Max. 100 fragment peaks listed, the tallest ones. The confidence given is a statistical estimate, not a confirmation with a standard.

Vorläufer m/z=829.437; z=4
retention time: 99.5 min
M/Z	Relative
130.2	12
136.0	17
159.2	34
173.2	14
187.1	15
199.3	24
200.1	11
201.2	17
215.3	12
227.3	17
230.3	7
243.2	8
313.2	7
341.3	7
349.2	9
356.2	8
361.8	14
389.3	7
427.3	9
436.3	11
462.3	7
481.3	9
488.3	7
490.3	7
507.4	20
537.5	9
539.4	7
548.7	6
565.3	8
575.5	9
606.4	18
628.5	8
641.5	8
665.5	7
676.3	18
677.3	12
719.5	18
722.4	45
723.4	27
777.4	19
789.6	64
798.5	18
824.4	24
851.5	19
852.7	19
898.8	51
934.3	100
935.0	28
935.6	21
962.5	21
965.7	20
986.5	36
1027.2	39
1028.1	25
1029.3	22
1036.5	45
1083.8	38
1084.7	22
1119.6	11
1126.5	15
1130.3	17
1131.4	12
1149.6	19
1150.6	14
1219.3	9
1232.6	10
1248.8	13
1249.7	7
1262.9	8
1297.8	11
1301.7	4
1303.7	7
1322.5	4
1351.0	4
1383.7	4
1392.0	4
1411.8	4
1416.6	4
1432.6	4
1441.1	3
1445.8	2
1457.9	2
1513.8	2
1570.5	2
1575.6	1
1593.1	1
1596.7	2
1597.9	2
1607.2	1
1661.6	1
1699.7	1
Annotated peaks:
349.2  y3
462.3  y4
313.2  y5++
722.4  y6
361.8  y6++
851.5  y7
490.3  y8++
1036.5  y9
1149.6  y10
575.5  y10++
1262.9  y11
227.3  b2
798.5  b14++
898.8  b16++
934.3  b17++
1027.2  b18++
1083.8  b19++
789.6  b14-H2O++
199.3  a2
962.5  y8-NH3 or b8-H2O
1232.6  b22++ or y22-H2O++
136.0  Y immonium
159.2  W immonium
723.4  y6 isotope
1150.6  y10 isotope
Interpretation: LILEVHQFSRDASVAEAWLLGQEPYLSSR (firm, 98%)
Backbone bonds with an ion: 13 of 28
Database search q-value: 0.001
Taxon: Mus musculus
Precursor neutral mass: 3313.719 Da
Stretches of unproven order: L3-V14, A15-E16, S27-R29

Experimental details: The origin of the sample is Mus musculus. The sample: strain: Swiss; material: brain synaptic membrane fraction; time: postnatal day 15. The protease here was trypsin. How were the spectra acquired? On Orbitrap Fusion, using HCD. Fragments were measured at unit resolution, so match them within 0.5 m/z.